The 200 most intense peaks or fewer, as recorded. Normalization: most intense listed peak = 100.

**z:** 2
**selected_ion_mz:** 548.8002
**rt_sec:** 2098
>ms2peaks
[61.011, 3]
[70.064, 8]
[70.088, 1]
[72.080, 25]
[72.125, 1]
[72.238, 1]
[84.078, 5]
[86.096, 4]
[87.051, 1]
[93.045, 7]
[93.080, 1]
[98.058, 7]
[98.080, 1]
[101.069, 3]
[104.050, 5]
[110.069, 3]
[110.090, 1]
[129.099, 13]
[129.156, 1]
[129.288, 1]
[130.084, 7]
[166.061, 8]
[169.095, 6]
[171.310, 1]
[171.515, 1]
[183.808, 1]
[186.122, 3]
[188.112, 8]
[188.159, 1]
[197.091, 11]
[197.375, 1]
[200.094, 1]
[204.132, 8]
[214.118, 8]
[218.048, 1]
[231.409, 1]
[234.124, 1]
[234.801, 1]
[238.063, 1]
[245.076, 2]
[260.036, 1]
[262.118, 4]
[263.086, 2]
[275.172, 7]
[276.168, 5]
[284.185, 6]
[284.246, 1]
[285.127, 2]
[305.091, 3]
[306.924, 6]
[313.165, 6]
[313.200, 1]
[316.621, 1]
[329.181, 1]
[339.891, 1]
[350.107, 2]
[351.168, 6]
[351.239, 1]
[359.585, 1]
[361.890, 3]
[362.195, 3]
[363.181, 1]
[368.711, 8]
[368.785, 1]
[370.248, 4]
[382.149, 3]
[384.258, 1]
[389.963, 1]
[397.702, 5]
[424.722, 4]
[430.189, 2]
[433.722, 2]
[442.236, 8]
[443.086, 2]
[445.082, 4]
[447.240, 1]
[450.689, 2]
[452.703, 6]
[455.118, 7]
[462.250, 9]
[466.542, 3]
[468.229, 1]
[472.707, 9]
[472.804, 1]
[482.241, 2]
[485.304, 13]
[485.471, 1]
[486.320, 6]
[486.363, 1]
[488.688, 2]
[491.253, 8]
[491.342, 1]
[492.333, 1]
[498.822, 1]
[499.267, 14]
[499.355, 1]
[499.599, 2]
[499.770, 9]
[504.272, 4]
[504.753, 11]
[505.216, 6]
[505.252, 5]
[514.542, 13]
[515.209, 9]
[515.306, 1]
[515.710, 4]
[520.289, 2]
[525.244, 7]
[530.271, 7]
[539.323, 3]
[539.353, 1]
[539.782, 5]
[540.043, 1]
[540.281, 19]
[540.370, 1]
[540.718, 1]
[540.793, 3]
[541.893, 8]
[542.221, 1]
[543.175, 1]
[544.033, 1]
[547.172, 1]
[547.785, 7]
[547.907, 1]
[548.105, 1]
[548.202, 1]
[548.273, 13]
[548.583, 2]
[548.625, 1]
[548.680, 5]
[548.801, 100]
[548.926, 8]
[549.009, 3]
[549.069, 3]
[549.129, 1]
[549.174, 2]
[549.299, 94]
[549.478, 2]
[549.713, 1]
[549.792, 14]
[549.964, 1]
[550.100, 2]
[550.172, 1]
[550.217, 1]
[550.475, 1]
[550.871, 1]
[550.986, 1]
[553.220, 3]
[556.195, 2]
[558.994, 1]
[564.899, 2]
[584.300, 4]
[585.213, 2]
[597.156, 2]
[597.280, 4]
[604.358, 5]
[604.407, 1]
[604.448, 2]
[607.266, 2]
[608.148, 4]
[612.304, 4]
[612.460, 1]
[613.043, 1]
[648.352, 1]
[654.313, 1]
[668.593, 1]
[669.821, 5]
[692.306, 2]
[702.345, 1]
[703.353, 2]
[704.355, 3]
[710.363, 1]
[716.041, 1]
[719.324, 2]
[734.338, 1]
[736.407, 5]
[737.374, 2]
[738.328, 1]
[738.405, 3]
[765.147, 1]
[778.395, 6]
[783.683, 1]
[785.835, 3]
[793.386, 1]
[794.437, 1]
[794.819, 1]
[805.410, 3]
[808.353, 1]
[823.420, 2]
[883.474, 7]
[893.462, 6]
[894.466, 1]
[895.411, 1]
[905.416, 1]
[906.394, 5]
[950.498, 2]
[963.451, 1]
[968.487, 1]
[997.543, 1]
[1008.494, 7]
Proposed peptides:
- VNFNHPLAGK, 0.99
PTMs: none
Molecular formula: C50H77N15O13
Calculated monoisotopic mass: 1095.5825 Da
Matched intensity: 22%
Backbone bonds with an ion: 7 of 9
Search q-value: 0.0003
Order taken from the database: N4-H5, P6-L7
Interpreted peaks:
* 70.064 = Imm-P
* 72.080 = Imm-V
* 86.096 = Imm-L/I
* 110.069 = Imm-H
* 130.084 = y1-NH3
* 186.122 = a2
* 197.091 = b2-NH3
* 204.132 = y2
* 214.118 = b2
* 275.172 = y3
* 368.711 = y7++
* 433.722 = y8-NH3++
* 442.236 = y8++
* 447.240 = b8++
* 485.304 = y5
* 499.267 = y9++
* 499.770 = y9++ isotope
* 539.782 = precursor-H2O++
* 540.281 = precursor-NH3++
* 692.306 = b6-NH3
* 736.407 = y7
* 805.410 = b7-NH3
* 883.474 = y8
* 893.462 = b8
* 894.466 = b8 isotope
* 950.498 = b9

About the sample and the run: Organism: Haloferax mediterranei ATCC 33500. Recorded for this sample: strain: R-4 (ATCC 33500); material: membrane fraction (detergent micelles); genotype: wild type; treatment: anaerobic with 50 mM nitrate (denitrifying); time: 6 days anaerobic incubation; medium: 20% salt water with 0.5% yeast extract; extract: Triton X-100 solubilised membrane proteins; method: reversed-phase peptide LC, positive ESI QTOF, Auto MS/MS. The sample was digested using trypsin. These are CID spectra.